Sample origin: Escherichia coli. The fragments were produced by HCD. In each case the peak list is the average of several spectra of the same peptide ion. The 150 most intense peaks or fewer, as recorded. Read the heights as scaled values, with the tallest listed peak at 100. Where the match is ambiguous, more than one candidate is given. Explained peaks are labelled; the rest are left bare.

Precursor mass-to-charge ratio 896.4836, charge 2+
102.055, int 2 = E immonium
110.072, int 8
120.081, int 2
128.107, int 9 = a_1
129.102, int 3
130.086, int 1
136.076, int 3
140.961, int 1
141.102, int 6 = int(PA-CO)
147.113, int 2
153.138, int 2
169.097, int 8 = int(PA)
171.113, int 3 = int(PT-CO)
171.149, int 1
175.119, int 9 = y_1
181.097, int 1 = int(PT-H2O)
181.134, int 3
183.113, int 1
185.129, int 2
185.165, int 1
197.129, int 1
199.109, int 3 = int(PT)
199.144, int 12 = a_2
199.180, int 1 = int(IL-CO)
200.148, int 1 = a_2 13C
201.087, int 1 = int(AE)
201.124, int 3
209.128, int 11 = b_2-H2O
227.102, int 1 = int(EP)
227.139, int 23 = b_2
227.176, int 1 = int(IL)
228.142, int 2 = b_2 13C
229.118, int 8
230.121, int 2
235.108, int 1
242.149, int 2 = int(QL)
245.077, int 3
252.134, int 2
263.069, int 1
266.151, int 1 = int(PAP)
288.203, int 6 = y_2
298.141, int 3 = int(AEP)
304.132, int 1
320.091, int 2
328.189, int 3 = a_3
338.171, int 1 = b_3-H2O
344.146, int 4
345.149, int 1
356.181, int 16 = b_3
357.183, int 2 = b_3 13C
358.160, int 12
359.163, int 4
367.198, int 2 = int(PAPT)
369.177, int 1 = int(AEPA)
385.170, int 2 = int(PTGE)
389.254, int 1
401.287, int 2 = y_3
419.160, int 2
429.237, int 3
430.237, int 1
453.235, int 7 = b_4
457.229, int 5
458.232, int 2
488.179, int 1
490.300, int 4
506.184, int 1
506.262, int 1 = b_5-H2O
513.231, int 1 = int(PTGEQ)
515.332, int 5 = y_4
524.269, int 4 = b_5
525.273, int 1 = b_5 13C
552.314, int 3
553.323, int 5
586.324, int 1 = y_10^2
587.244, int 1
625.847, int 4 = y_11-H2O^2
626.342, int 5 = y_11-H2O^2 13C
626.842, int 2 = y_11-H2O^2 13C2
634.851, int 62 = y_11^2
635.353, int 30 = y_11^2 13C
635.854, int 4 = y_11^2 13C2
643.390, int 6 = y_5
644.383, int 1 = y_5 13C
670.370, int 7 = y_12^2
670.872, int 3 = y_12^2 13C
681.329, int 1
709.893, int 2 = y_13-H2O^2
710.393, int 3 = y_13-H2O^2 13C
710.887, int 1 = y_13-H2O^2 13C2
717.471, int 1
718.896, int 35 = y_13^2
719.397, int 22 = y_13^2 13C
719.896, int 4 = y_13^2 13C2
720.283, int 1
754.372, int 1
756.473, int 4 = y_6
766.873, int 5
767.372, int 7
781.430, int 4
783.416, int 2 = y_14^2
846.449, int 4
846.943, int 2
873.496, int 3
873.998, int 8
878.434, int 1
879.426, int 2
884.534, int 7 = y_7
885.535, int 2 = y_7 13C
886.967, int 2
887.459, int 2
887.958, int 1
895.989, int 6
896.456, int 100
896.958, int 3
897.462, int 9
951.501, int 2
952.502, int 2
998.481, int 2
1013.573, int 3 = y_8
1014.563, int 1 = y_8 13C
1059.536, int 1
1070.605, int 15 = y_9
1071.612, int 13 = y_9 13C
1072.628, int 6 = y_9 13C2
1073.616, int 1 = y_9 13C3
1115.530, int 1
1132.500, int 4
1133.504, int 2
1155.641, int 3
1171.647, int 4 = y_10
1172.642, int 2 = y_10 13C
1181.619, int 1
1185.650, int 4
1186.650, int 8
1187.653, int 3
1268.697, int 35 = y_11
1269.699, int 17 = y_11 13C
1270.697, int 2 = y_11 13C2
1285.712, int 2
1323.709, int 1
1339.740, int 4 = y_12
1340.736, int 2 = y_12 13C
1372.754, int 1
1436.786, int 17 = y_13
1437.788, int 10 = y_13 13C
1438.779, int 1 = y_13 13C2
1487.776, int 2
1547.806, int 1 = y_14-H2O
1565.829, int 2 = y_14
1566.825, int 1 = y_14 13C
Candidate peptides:
* (+42.01)-LAEPAPTGEQLQNILR | very high, 99%
Elemental formula: C78H130N22O26
Theoretical neutral mass: 1790.9527 Da
Organism: Escherichia coli